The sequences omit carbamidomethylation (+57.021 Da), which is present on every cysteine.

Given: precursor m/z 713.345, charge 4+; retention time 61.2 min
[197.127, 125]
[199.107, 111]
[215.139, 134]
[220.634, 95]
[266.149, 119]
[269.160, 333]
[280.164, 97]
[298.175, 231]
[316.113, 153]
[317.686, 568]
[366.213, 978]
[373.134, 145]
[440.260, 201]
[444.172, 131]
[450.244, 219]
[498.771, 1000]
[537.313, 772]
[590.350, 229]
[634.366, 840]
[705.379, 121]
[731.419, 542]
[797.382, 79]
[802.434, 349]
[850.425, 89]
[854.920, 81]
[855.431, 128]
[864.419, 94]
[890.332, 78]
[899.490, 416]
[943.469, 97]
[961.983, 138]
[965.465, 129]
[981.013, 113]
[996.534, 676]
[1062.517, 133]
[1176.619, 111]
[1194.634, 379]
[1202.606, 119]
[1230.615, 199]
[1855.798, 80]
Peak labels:
| m/z | ion |
|---|---|
| 440.260 | y4 |
| 220.634 | y4^2 |
| 537.313 | y5 |
| 269.160 | y5^2 |
| 634.366 | y6 |
| 317.686 | y6^2 |
| 731.419 | y7 |
| 366.213 | y7^2 |
| 981.013 | y19^2 |
| 316.113 | b3 |
| 890.332 | b9 |
| 1194.634 | y12-H2O |
| 199.107 | internal TP |
| 266.149 | internal PAP |
Peptide candidates:
  ADEASEGETPAPTRPEDTPPAPPPPPAR: 60%
  anything else: 40%
Precursor neutral mass: 2849.351 Da

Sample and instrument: Species of origin: Mus musculus. Sample details: strain: Pkd1 flox/flox; Pax8rtTA; TetOCre; material: primary kidney cell culture; extract: anti-Anks3 immunoprecipitate, 75 kDa gel band. The protein sample was treated with trypsin for digestion. For these measurements the instrument was Q Exactive Plus.